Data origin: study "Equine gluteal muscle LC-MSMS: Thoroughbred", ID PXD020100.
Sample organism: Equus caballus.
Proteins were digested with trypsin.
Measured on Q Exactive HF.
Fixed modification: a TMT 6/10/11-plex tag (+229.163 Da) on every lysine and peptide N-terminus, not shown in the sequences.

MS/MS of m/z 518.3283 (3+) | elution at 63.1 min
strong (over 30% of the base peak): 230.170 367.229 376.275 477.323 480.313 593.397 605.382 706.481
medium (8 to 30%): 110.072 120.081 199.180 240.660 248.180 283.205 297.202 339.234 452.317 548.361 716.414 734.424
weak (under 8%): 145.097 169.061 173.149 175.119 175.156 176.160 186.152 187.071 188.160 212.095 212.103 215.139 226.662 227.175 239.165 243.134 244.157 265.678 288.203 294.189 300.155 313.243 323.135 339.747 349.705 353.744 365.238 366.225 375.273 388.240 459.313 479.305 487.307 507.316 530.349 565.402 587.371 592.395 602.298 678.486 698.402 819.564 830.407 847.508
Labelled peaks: 593.397 b3, 480.313 b2, 367.229 b1, 230.170 cleaved tag, 605.382 y4, 376.275 y1, 477.323 y2, 706.481 b4, 734.424 y5, 110.072 H immonium, 297.202 b3++, 716.414 y5-H2O, 199.180 IL-CO internal, 548.361 y3, 452.317 a2, 240.660 b2++, 339.234 a1, 215.139 IE-CO internal, 243.134 IE internal, 678.486 a4, 353.744 b4++, 565.402 a3, 847.508 y6, 587.371 y4-H2O, 300.155 IEG internal, 459.313 y2-H2O, 227.175 IL internal, 187.071 EG internal, 169.061 EG-H2O internal, 819.564 b5, 265.678 y3-H2O++, 530.349 y3-H2O, 294.189 y4-H2O++, 239.165 y2++
Candidate: HILIIEGATK
Confidence in the match: confident
Modifications: only the fixed ones
Chemical formula: C66[13C]8H127N15[15N]2O18
Calculated mass: 1551.9754 Da
Mass error: -7.9 ppm
Matched intensity: 85%
Bonds covered: 9 of 9
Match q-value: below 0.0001
Organism: Equus caballus
Observed mass: 1551.963 Da
Stretches of unproven order: none